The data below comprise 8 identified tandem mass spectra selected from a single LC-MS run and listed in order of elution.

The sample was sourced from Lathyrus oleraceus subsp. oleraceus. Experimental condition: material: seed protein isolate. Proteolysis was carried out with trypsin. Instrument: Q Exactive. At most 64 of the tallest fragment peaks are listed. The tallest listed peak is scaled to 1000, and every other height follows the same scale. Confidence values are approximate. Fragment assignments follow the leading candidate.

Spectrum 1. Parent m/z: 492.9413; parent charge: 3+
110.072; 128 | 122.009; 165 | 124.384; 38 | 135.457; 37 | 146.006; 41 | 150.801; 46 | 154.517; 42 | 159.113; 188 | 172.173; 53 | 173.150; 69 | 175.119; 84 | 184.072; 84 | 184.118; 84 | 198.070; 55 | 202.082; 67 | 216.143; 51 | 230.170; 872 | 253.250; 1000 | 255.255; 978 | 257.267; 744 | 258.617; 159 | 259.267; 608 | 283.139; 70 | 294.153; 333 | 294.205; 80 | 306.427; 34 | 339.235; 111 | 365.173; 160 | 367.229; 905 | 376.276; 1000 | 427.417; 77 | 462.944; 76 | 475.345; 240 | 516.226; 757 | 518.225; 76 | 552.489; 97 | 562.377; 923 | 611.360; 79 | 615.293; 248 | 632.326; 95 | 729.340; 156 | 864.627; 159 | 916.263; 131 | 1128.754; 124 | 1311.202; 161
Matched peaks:
mz,ion
376.276,y(1)
475.345,y(2)
562.377,y(3)
367.229,b(1)
184.118,b(1)²⁺
516.226,b(2)
258.617,b(2)²⁺
615.293,b(3)
729.340,b(4)
365.173,b(4)²⁺
339.235,a(1)
184.072,int NS-H2O
202.082,int NS
110.072,imm. H
230.170,whole tag
Candidate: [+229.1629]-HC[+45.9877]VNSVSVK[+229.1629] (confidence 90%)
Measured neutral mass: 1475.802 Da

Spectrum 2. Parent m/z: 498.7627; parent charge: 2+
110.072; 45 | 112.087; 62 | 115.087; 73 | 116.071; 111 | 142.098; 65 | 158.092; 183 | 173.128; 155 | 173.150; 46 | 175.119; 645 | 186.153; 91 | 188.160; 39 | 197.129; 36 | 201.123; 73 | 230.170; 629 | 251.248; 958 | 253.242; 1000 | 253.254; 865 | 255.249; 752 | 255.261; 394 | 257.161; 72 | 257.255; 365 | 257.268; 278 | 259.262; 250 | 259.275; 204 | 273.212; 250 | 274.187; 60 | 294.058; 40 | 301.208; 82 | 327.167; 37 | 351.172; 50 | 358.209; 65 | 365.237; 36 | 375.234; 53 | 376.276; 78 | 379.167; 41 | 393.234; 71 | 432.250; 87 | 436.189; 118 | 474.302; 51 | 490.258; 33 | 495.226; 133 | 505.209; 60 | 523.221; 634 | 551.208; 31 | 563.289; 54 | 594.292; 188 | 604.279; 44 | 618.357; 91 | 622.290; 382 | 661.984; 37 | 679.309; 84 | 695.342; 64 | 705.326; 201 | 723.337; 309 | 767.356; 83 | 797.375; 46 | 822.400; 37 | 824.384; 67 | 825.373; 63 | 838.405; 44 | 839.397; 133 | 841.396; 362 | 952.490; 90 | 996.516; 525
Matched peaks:
mz,ion
175.119,y(1)
274.187,y(2)
375.234,y(3)
474.302,y(4)
618.357,y(6)
379.167,b(1)
436.189,b(2)
523.221,b(3)
622.290,b(4)
723.337,b(5)
822.400,b(6)
158.092,y(1)-NH3
257.161,y(2)-NH3
358.209,y(3)-NH3
505.209,b(3)-H2O
604.279,b(4)-H2O
705.326,b(5)-H2O
351.172,a(1)
495.226,a(3)
594.292,a(4)
695.342,a(5)
996.516,precursor
112.087,imm. R-NH3
230.170,whole tag
Candidate: [+229.1629]-C[+45.9877]GSVTVR (confidence 90%)
Measured neutral mass: 995.511 Da

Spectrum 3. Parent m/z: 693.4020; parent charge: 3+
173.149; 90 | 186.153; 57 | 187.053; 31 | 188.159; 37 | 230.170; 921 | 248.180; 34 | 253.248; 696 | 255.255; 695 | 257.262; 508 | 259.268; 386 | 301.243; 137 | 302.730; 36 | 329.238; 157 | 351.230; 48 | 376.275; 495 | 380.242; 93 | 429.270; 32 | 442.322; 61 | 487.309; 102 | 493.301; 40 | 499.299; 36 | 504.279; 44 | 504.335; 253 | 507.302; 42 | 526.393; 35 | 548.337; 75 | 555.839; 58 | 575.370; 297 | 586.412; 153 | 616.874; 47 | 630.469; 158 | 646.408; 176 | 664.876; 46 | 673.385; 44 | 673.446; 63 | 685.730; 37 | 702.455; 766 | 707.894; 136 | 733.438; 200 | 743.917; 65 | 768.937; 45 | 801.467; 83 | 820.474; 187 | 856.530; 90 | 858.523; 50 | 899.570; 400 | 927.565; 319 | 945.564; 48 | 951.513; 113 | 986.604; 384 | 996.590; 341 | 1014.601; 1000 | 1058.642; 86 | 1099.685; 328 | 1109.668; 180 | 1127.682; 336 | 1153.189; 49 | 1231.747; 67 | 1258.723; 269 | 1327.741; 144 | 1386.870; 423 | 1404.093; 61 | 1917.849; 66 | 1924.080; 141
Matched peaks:
mz,ion
376.275,y(1)
504.335,y(2)
575.370,y(3)
646.408,y(4)
733.438,y(5)
820.474,y(6)
951.513,y(7)
702.455,b(2)
380.242,b(3)²⁺
856.530,b(4)
927.565,b(5)
1014.601,b(6)
1127.682,b(7)
1258.723,b(8)
673.385,b(9)²⁺
487.309,y(2)-NH3
996.590,b(6)-H2O
1109.668,b(7)-H2O
1327.741,b(9)-H2O
707.894,b(10)-H2O²⁺
899.570,a(5)
986.604,a(6)
1099.685,a(7)
230.170,whole tag
Candidate: [TMT6plex]-K[TMT6plex]DGPASLMSSAAQK[TMT6plex] (confidence 99%)
Monoisotopic mass: 2077.1810 Da
Measured neutral mass: 2077.184 Da

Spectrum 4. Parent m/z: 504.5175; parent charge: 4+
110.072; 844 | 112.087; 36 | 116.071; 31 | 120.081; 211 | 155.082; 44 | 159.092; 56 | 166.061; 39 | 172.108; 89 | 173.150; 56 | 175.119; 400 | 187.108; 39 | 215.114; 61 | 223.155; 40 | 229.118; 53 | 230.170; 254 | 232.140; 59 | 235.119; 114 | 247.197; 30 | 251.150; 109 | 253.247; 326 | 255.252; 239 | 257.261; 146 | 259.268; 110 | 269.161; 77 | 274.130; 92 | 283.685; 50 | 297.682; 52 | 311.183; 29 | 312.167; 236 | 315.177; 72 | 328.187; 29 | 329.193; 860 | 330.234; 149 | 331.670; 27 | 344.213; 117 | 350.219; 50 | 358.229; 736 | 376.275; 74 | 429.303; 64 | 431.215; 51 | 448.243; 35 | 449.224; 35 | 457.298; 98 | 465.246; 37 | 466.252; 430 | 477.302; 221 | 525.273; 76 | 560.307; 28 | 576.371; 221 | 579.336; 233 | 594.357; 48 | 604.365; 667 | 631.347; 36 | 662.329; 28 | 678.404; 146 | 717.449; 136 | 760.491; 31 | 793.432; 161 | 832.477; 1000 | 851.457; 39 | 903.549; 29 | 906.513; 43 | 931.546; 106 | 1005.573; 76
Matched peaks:
mz,ion
376.275,y(1)
525.273,y(2)
662.329,y(3)
331.670,y(3)²⁺
344.213,b(1)
457.298,b(2)
594.357,b(3)
297.682,b(3)²⁺
429.303,a(2)
110.072,imm. H
120.081,imm. F
159.092,imm. W
230.170,whole tag
Candidate: [+229.1629]-NIHLFSWPEHC[+45.9877]K[+229.1629] (confidence 90%)
Measured neutral mass: 2014.041 Da
Likely co-fragmented peptide: [TMT6plex]-QFVIDVLHPGR, 3+, precursor 503.96. Ions: y(1) 175.119, y(2) 232.140, y(3) 329.193, y(4) 466.252, y(5) 579.336, b(3) 604.365, y(6) 678.404, b(4) 717.449, y(7) 793.432, b(5) 832.477, y(8) 906.513, b(6) 931.546

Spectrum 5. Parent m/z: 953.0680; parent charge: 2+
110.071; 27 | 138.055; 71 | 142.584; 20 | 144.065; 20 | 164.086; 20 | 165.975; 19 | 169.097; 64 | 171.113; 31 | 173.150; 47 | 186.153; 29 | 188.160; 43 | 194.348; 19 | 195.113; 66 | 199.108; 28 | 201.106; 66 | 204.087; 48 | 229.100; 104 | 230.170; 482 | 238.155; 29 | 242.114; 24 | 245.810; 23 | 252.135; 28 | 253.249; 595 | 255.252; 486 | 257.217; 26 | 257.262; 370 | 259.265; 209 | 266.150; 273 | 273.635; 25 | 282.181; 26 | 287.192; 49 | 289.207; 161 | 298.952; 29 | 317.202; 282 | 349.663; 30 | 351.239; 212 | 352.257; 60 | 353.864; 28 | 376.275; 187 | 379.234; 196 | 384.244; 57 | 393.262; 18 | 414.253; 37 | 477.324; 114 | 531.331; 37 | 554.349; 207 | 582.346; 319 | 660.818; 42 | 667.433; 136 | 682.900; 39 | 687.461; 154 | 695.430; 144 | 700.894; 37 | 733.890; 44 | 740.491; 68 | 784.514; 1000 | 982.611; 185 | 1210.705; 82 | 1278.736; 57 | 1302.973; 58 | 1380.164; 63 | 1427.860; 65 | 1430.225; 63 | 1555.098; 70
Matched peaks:
mz,ion
376.275,y(1)
477.324,y(2)
687.461,y(4)
784.514,y(5)
982.611,y(7)
1210.705,y(9)
317.202,b(1)
414.253,b(2)
582.346,b(4)
695.430,b(5)
289.207,a(1)
554.349,a(4)
667.433,a(5)
266.150,int PPA
282.181,int PAI
379.234,int PPAI
230.170,whole tag
Candidate: [TMT6plex]-SPPAIPMPTPPLTK[TMT6plex] (confidence 99%)
Monoisotopic mass: 1904.1211 Da
Measured neutral mass: 1904.121 Da

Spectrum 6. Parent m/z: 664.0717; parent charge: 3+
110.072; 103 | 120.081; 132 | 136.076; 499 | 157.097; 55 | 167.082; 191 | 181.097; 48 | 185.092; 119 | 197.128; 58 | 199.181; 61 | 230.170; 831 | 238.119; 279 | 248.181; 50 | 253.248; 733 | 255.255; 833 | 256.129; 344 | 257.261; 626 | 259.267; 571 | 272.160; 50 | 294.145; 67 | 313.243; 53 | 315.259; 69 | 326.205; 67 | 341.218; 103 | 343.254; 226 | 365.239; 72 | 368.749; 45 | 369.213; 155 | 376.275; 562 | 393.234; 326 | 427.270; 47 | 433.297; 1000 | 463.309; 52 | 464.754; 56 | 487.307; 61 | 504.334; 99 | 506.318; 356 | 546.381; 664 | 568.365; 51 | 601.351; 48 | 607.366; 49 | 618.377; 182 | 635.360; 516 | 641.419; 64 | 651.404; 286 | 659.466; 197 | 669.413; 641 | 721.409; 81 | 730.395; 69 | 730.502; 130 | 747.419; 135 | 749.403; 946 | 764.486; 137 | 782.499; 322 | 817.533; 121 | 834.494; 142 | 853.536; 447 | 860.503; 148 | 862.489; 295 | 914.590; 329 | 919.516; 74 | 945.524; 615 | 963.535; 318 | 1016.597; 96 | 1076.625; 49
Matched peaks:
mz,ion
376.275,y(1)
433.297,y(2)
546.381,y(3)
659.466,y(4)
730.502,y(5)
817.533,y(6)
914.590,y(7)
393.234,b(1)
506.318,b(2)
635.360,b(3)
749.403,b(4)
862.489,b(5)
963.535,b(6)
1076.625,b(7)
945.524,b(6)-H2O
365.239,a(1)
607.366,a(3)
721.409,a(4)
834.494,a(5)
157.097,int PS-CO
167.082,int PS-H2O
185.092,int PS
238.119,int PSA-H2O
256.129,int PSA
272.160,int SAL
369.213,int IPSA
136.076,imm. Y
230.170,whole tag
Candidate: [TMT6plex]-YIENITIPSALIGK[TMT6plex] (confidence 99%)
Monoisotopic mass: 1989.1916 Da
Measured neutral mass: 1989.193 Da

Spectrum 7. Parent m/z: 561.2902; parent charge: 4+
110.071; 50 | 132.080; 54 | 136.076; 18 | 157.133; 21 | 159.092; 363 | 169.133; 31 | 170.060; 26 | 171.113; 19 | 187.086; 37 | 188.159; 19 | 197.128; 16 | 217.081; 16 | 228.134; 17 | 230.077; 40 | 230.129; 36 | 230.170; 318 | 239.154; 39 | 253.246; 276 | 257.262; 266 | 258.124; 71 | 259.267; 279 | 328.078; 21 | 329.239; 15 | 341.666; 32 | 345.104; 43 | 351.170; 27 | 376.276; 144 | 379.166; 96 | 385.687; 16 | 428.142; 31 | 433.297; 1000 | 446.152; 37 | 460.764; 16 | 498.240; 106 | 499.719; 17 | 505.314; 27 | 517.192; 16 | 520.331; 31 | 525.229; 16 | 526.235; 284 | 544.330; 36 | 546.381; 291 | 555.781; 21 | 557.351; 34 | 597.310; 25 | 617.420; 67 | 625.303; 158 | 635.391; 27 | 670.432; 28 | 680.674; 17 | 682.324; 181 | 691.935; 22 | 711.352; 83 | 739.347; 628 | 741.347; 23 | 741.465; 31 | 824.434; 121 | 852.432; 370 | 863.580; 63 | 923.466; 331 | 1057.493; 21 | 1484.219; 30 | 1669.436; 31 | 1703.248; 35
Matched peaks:
mz,ion
376.276,y(1)
433.297,y(2)
546.381,y(3)
617.420,y(4)
379.166,b(1)
526.235,b(2)
625.303,b(3)
682.324,b(4)
739.347,b(5)
852.432,b(6)
923.466,b(7)
351.170,a(1)
498.240,a(2)
597.310,a(3)
711.352,a(5)
824.434,a(6)
171.113,int GL
217.081,int TD
228.134,int GGL
230.077,int DN
230.129,int AW-CO
258.124,int AW
345.104,int DND
446.152,int TDND
159.092,imm. W
230.170,whole tag
Candidate: [+229.1629]-C[+45.9877]FVGGLAWATDNDALGK[+229.1629] (confidence 90%)
Measured neutral mass: 2241.132 Da

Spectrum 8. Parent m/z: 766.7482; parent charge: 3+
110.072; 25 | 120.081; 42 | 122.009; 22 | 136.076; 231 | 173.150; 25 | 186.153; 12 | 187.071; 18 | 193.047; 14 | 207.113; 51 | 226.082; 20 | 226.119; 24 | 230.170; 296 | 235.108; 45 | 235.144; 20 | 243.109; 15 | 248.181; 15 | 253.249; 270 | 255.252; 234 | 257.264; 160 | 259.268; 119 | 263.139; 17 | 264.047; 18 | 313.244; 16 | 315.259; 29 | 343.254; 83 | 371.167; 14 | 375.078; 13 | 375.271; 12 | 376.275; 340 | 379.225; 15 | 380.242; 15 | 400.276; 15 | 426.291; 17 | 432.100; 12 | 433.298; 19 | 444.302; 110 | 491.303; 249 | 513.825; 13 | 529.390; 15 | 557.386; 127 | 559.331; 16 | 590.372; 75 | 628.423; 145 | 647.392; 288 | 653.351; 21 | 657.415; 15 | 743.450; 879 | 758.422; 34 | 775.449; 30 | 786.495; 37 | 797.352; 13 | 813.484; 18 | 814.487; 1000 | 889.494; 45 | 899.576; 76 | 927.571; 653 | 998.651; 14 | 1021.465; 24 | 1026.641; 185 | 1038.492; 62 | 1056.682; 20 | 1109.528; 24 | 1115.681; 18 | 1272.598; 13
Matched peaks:
mz,ion
376.275,y(1)
491.303,y(2)
590.372,y(3)
647.392,y(4)
775.449,y(5)
889.494,y(6)
1038.492,y(7)
1109.528,y(8)
1272.598,y(9)
343.254,b(1)
444.302,b(2)
557.386,b(3)
628.423,b(4)
743.450,b(5)
814.487,b(6)
927.571,b(7)
1026.641,b(8)
758.422,y(5)-NH3
379.225,y(5)-H2O²⁺
1021.465,y(7)-NH3
426.291,b(2)-H2O
315.259,a(1)
529.390,a(3)
786.495,a(6)
899.576,a(7)
998.651,a(8)
187.071,int AD
207.113,int YA-CO
235.108,int YA
235.144,int VY-CO
243.109,int NQ
263.139,int VY
264.047,int C[+45.9877]N
136.076,imm. Y
230.170,whole tag
Candidate: [+229.1629]-LTLADALVYAC[+45.9877]NQGVDK[+229.1629] (confidence 90%)
Measured neutral mass: 2297.223 Da